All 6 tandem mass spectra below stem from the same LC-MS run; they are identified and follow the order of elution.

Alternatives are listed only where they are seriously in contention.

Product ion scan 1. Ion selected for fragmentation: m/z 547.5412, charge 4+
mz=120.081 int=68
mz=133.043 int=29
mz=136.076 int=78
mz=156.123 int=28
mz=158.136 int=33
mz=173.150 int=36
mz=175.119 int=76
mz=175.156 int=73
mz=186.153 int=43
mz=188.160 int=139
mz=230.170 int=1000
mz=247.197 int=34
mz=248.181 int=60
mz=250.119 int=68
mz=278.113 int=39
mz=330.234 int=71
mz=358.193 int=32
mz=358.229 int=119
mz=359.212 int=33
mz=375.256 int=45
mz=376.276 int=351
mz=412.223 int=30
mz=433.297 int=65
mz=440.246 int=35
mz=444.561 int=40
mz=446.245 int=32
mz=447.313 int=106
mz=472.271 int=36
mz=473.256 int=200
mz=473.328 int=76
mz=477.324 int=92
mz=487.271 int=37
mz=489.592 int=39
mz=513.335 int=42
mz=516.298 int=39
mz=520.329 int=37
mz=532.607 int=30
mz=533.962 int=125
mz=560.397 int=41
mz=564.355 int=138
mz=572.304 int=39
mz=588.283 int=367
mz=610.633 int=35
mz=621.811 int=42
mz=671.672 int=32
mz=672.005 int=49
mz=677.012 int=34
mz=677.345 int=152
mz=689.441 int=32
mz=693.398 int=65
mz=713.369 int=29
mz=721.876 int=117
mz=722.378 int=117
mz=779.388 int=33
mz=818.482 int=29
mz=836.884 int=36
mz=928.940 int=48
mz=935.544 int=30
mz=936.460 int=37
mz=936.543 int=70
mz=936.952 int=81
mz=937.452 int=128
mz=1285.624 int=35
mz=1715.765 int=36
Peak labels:
m/z 376.276: y1
m/z 477.324: y2
m/z 564.355: y3
m/z 358.193: y4++
m/z 533.962: y11+++
m/z 572.304: y12+++
m/z 358.229: b1
m/z 473.256: b2
m/z 588.283: b3
m/z 330.234: a1
m/z 230.170: cleaved tag
Sequence: [TMT6plex]-QDDLGK[TMT6plex]GGNEESTK[TMT6plex] with a sodium ion in place of a proton (+21.982 Da); the site is not settled (confidence 0.90)

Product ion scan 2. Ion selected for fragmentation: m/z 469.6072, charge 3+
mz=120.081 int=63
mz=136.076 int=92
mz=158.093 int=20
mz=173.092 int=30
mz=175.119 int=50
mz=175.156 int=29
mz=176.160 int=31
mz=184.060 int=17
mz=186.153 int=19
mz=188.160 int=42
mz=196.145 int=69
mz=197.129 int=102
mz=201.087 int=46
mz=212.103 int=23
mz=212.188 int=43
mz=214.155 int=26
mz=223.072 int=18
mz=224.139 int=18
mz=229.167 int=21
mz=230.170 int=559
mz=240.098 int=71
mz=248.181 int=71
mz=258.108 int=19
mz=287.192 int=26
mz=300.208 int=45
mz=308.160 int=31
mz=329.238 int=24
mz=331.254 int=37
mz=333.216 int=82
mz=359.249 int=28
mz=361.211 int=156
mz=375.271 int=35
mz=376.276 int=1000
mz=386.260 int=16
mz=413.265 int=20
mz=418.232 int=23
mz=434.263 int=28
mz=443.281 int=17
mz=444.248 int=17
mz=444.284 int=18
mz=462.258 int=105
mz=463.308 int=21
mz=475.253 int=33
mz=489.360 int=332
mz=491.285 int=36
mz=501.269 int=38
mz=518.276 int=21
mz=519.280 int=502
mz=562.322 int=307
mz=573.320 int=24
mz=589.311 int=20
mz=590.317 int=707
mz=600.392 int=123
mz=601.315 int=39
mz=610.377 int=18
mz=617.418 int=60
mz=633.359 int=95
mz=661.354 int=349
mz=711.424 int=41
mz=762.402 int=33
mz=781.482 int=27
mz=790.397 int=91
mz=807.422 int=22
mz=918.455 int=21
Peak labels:
m/z 376.276: y1
m/z 489.360: y2
m/z 617.418: y3
m/z 361.211: b1
m/z 462.258: b2
m/z 519.280: b3
m/z 590.317: b4
m/z 661.354: b5
m/z 790.397: b6
m/z 918.455: b7
m/z 359.249: y1-NH3
m/z 600.392: y3-NH3
m/z 444.248: b2-H2O
m/z 501.269: b3-H2O
m/z 333.216: a1
m/z 434.263: a2
m/z 491.285: a3
m/z 562.322: a4
m/z 633.359: a5
m/z 762.402: a6
m/z 173.092: internal AE-CO
m/z 201.087: internal AE
m/z 240.098: internal EQ-H2O
m/z 258.108: internal EQ
m/z 230.170: cleaved tag
Sequence: [TMT6plex]-MTGAAEQIK[TMT6plex] (confidence 0.99)
Calculated mass: 1405.8005 Da | Mass error: -0.5 ppm | Residues whose order the peaks leave open: none

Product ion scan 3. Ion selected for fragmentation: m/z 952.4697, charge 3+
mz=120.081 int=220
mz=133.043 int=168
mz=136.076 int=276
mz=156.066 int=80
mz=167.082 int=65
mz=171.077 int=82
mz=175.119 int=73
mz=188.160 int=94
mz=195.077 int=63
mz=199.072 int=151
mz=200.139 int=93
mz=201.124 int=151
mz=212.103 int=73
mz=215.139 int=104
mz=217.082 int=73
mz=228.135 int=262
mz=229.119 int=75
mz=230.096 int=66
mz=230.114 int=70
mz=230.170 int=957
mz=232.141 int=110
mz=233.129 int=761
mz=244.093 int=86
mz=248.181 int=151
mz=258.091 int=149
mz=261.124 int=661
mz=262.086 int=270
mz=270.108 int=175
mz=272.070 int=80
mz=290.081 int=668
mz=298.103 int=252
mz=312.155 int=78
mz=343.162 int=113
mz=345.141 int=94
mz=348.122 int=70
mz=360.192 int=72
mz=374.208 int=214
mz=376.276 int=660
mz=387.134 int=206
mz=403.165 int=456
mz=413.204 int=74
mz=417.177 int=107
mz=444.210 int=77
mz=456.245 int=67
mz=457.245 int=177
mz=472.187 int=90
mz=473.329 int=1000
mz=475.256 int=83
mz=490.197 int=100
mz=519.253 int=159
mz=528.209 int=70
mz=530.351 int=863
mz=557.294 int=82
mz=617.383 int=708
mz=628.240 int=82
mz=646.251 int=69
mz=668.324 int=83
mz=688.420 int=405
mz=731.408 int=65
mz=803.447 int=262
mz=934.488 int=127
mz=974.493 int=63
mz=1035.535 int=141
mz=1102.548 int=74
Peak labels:
m/z 376.276: y1
m/z 473.329: y2
m/z 530.351: y3
m/z 617.383: y4
m/z 688.420: y5
m/z 803.447: y6
m/z 934.488: y7
m/z 1035.535: y8
m/z 290.081: b2
m/z 403.165: b3
m/z 490.197: b4
m/z 974.493: y16-NH3++
m/z 272.070: b2-H2O
m/z 472.187: b4-H2O
m/z 646.251: b6-H2O
m/z 133.043: a1
m/z 262.086: a2
m/z 199.072: internal TD-H2O
m/z 200.139: internal VQ-CO
m/z 201.124: internal LS
m/z 212.103: internal QT-H2O
m/z 215.139: internal LT
m/z 217.082: internal TD
m/z 228.135: internal VQ
m/z 229.119: internal DI
m/z 230.114: internal QT
m/z 233.129: internal PY-CO
m/z 261.124: internal PY
m/z 343.162: internal DIN
m/z 345.141: internal QTD
m/z 348.122: internal TMD
m/z 374.208: internal LPY
m/z 444.210: internal VQTD
m/z 456.245: internal DINL
m/z 475.256: internal PYLT
m/z 136.076: Imm-Y
m/z 230.170: cleaved tag
Sequence: C[Carbamidomethyl]ELSSSVQTDINLPYLTMDASGPK[TMT6plex] (confidence 0.90)
Calculated mass: 2854.3932 Da | Mass error: -2.1 ppm | Residues whose order the peaks leave open: C1-E2, S5-L16

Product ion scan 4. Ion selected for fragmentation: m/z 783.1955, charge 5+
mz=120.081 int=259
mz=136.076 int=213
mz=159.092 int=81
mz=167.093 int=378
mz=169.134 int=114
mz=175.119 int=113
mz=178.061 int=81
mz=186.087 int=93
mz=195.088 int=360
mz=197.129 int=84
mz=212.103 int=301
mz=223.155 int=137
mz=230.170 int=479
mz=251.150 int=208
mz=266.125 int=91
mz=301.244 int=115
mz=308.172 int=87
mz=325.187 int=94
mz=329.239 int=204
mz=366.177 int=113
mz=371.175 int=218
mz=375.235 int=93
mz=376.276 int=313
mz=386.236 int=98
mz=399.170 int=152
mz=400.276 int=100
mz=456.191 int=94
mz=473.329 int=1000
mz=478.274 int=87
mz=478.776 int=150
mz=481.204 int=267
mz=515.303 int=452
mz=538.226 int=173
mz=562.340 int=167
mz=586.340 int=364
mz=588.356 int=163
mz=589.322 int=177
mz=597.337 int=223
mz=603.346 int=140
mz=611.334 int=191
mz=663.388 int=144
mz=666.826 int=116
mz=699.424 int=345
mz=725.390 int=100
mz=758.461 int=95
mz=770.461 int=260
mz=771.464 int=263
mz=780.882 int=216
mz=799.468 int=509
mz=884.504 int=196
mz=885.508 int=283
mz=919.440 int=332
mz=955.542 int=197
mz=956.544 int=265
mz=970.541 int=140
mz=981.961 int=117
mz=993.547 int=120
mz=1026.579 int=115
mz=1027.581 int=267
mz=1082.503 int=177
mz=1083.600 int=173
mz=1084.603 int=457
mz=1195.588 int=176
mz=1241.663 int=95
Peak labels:
m/z 175.119: y1
m/z 375.235: y3
m/z 603.346: y5
m/z 799.468: y7
m/z 993.547: y9
m/z 1241.663: y11
m/z 589.322: b3
m/z 919.440: b7
m/z 1082.503: b8
m/z 1195.588: b9
m/z 666.826: b10++
m/z 780.882: b12++
m/z 981.961: b16++
m/z 325.187: internal PNI
m/z 366.177: internal HLD
m/z 120.081: Imm-F
m/z 136.076: Imm-Y
m/z 230.170: cleaved tag
Sequence: [TMT6plex]-MLDSGADYLHLDVMDGHFVPNITFGHPVVESLR isolated at M+1 (confidence 0.85)
Calculated mass: 3909.9385 Da | Residues whose order the peaks leave open: M1-D3, S4-D7, L11-D12, V13-G16, H17-I22, T23-F24, G25-H26, P27-V28, V29-E30, S31-L32

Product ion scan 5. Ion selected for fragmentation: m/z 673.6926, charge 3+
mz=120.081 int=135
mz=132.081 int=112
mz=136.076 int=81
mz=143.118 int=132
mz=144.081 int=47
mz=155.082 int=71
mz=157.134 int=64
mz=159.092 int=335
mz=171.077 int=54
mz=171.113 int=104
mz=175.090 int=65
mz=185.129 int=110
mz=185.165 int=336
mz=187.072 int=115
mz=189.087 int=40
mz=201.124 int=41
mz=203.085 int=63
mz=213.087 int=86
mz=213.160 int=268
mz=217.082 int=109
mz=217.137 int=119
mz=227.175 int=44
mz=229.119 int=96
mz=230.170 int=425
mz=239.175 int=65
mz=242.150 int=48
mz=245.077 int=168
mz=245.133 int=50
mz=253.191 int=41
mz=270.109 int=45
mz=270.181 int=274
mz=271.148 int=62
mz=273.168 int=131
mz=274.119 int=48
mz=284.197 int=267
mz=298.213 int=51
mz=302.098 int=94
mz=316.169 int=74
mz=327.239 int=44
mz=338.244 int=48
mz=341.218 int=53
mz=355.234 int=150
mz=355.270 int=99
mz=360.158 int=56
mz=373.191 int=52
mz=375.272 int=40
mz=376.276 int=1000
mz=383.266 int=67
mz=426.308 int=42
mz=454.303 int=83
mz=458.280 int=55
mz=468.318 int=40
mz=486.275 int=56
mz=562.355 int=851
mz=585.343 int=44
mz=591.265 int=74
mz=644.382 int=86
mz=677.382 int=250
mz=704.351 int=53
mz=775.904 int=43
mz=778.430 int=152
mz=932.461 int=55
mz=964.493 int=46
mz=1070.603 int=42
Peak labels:
m/z 376.276: y1
m/z 562.355: y2
m/z 677.382: y3
m/z 778.430: y4
m/z 964.493: y6
m/z 213.160: b2
m/z 270.181: b3
m/z 383.266: b4
m/z 273.168: y2-NH3++
m/z 185.165: a2
m/z 355.270: a4
m/z 143.118: internal LG-CO
m/z 157.134: internal LA-CO
m/z 171.113: internal LG
m/z 175.090: internal AM-CO
m/z 185.129: internal LA
m/z 187.072: internal EG
m/z 189.087: internal TD-CO
m/z 201.124: internal ID-CO
m/z 203.085: internal AM
m/z 217.082: internal TD
m/z 217.137: internal MI-CO
m/z 227.175: internal IL
m/z 229.119: internal ID
m/z 245.077: internal DE
m/z 245.133: internal MI
m/z 284.197: internal LGI
m/z 298.213: internal ILA
m/z 302.098: internal DEG
m/z 316.169: internal LAM
m/z 355.234: internal GILA
m/z 360.158: internal MID
m/z 159.092: Imm-W
m/z 230.170: cleaved tag
Sequence: VLGILAMIDEGETDWK[TMT6plex] (confidence 0.99)
Calculated mass: 2018.0597 Da | Mass error: -1.9 ppm | Residues whose order the peaks leave open: V1-L2, L5-E10, G11-E12

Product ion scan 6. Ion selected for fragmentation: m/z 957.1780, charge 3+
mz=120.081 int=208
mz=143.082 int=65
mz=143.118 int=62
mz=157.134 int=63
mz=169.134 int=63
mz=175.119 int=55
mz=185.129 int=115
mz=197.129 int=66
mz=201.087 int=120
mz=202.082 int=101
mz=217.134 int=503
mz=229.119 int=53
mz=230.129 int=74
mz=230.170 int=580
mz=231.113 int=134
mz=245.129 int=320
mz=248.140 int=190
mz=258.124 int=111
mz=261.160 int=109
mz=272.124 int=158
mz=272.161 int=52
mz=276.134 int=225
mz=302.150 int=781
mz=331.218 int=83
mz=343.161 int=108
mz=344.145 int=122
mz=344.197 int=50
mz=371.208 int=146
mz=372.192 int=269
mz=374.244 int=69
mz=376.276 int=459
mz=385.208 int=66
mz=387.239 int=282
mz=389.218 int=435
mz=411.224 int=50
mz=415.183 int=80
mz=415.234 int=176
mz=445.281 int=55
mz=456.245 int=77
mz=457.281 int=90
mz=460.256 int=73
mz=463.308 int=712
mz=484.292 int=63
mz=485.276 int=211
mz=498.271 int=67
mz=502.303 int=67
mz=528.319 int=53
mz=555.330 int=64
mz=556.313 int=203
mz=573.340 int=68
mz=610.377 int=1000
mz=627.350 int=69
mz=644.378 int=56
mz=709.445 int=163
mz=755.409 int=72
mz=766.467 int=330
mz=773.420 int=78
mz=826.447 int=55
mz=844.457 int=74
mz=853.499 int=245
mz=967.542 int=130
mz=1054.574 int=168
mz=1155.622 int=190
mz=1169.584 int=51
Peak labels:
m/z 376.276: y1
m/z 463.308: y2
m/z 610.377: y3
m/z 709.445: y4
m/z 766.467: y5
m/z 853.499: y6
m/z 967.542: y7
m/z 1054.574: y8
m/z 1155.622: y9
m/z 276.134: b2
m/z 389.218: b3
m/z 502.303: b4
m/z 573.340: b5
m/z 644.378: b6
m/z 773.420: b7
m/z 844.457: b8
m/z 258.124: b2-H2O
m/z 371.208: b3-H2O
m/z 372.192: b3-NH3
m/z 484.292: b4-H2O
m/z 485.276: b4-NH3
m/z 555.330: b5-H2O
m/z 556.313: b5-NH3
m/z 627.350: b6-NH3
m/z 755.409: b7-H2O
m/z 826.447: b8-H2O
m/z 1169.584: b11-H2O
m/z 248.140: a2
m/z 143.082: internal AA
m/z 157.134: internal LA-CO
m/z 185.129: internal LA
m/z 201.087: internal AE
m/z 202.082: internal SN
m/z 217.134: internal PF-CO
m/z 229.119: internal ID
m/z 245.129: internal PF
m/z 261.160: internal FL
m/z 272.124: internal AAE
m/z 272.161: internal GIT
m/z 302.150: internal PFG
m/z 343.161: internal AAEA
m/z 344.145: internal IDD
m/z 374.244: internal FLL
m/z 385.208: internal LAAE
m/z 415.183: internal AIDD
m/z 415.234: internal IPFG
m/z 445.281: internal FLLA
m/z 120.081: Imm-F
m/z 230.170: cleaved tag
Sequence: QFLLAAEAIDDIPFGITSNSGVFSK[TMT6plex] (confidence 0.99)
Calculated mass: 2868.5112 Da | Mass error: +0.3 ppm | Residues whose order the peaks leave open: Q1-F2, I9-I16

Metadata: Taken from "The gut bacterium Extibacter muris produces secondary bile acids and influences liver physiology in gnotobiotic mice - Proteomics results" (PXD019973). The sample was taken from Mus musculus. The sample: material: liver. The protease used was trypsin. Measurements were performed with Q Exactive HF as the instrument.